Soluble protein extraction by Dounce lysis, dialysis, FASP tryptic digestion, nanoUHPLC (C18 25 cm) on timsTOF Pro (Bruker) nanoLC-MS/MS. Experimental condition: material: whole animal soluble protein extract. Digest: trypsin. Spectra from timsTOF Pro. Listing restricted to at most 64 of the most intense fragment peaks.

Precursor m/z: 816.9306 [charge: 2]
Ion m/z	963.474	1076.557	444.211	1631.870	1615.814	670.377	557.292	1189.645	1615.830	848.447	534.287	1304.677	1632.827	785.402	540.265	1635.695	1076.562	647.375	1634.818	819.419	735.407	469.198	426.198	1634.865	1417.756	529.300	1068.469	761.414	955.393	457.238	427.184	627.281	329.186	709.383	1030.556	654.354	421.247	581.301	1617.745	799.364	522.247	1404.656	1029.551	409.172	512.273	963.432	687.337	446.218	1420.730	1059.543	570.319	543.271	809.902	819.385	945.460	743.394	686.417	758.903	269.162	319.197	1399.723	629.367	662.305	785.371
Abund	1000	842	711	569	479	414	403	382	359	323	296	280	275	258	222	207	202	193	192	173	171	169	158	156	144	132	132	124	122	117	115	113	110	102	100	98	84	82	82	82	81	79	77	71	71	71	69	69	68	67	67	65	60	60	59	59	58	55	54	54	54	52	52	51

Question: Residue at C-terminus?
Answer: K (lysine).

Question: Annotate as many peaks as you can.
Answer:
963.474 y(9)
1076.557 y(10)
444.211 b(4)
670.377 b(6)
557.292 b(5)
1189.645 y(11)
848.447 y(8)
534.287 y(5)
1304.677 y(12)
785.402 b(7)
540.265 b(5)-NH3
647.375 y(6)
426.198 b(4)-H2O
529.300 a(5)
761.414 y(7)
427.184 b(4)-NH3
329.186 b(3)
1059.543 y(10)-NH3
945.460 y(9)-H2O
319.197 y(3)
629.367 y(6)-H2O

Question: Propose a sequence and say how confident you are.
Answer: INTDILDSNISQTAK (99%)

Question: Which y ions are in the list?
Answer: y3, y5, y6, y7, y8, y9, y10, y11 and y12.